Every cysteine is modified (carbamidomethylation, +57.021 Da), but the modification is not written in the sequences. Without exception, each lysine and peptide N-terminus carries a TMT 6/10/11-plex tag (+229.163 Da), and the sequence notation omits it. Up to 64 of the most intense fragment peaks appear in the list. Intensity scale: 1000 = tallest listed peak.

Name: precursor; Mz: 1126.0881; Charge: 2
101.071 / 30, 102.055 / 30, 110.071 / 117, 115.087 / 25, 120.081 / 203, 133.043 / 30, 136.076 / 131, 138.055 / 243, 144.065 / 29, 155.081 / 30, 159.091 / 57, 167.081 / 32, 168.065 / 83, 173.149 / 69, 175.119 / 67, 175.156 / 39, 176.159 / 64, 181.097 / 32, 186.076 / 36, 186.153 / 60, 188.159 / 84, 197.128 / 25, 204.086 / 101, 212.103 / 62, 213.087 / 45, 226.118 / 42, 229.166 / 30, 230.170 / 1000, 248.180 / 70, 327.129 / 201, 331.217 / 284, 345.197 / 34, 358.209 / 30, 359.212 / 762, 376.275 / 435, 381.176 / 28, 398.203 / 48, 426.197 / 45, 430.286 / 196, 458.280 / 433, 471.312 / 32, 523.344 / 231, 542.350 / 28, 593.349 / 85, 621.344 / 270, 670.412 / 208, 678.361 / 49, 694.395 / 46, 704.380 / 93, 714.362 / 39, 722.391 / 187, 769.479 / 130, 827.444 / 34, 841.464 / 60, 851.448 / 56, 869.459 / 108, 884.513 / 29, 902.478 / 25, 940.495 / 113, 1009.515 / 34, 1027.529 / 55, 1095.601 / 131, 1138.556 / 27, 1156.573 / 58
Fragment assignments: 376.275 -> y1 | 523.344 -> y2 | 670.412 -> y3 | 769.479 -> y4 | 884.513 -> y5 | 1095.601 -> y7 | 359.212 -> b1 | 458.280 -> b2 | 621.344 -> b3 | 722.391 -> b4 | 869.459 -> b5 | 940.495 -> b6 | 1027.529 -> b7 | 1156.573 -> b8 | 704.380 -> b4-H2O | 851.448 -> b5-H2O | 1009.515 -> b7-H2O | 1138.556 -> b8-H2O | 331.217 -> a1 | 430.286 -> a2 | 593.349 -> a3 | 694.395 -> a4 | 841.464 -> a5 | 212.103 -> int PN | 327.129 -> int PND | 426.197 -> int PNDV | 102.055 -> immonium E | 120.081 -> immonium F | 136.076 -> immonium Y | 230.170 -> cleaved tag
Proposed peptides:
1. EVYTFASEPNDVFFK, probability 99%
Mods: only the fixed ones
Precursor mass error: +0.1 ppm
Intensity explained: 76%
Cleavages seen: 13 of 14
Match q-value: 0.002
From protein: Collagen alpha-3(VI) chain (COL6A3, P12111)
Position in protein: 2782-2796

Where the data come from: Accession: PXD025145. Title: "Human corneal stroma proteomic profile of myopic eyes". The origin of the sample is Homo sapiens. The protein sample was treated with trypsin for digestion. Fragment spectra were generated by HCD and measured on Q Exactive.